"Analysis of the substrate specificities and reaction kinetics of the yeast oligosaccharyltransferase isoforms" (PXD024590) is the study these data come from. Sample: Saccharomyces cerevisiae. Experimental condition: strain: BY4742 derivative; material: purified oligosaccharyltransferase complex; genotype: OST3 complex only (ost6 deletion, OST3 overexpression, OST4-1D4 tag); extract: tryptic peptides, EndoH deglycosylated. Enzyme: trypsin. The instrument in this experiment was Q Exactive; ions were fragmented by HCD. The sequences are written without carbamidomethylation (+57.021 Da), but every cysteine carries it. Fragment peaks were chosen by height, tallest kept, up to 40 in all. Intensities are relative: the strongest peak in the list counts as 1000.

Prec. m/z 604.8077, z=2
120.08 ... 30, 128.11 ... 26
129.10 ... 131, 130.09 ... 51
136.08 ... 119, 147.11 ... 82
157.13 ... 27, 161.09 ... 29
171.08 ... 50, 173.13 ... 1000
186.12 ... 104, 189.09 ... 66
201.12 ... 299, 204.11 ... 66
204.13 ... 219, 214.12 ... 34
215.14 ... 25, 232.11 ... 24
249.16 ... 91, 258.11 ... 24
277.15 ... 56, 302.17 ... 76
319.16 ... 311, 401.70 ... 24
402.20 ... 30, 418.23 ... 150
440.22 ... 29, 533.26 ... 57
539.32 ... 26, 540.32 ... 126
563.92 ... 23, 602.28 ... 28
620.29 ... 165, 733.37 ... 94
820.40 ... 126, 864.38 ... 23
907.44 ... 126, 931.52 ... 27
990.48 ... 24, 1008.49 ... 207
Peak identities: 173.13 (a2); 319.16 (y3); 201.12 (b2); 204.13 (y2); 1008.49 (y10); 620.29 (y6); 418.23 (y4); 129.10 (y1-18); 820.40 (y8); 907.44 (y9); 186.12 (y2-18); 733.37 (y7); 147.11 (y1); 302.17 (b3); 189.09 (int. TS); 533.26 (y5); 130.09 (y1-17); 171.08 (int. TS-18); 161.09 (int. TS-28); 602.28 (y6-18); 215.14 (int. IT); 990.48 (y10-18); 401.70 (y8-18(2+))
Proposed peptide: SITSSLSDVN[+0.9840]GK
ID confidence: 90%
Competing matches: none found
Elemental formula: C49H85N13O22 | Error: +6.3 ppm | Explained intensity: 82% | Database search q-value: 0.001 | Organism: Saccharomyces cerevisiae | Neutral mass: 1207.601 Da | Order taken from the database: S1-I2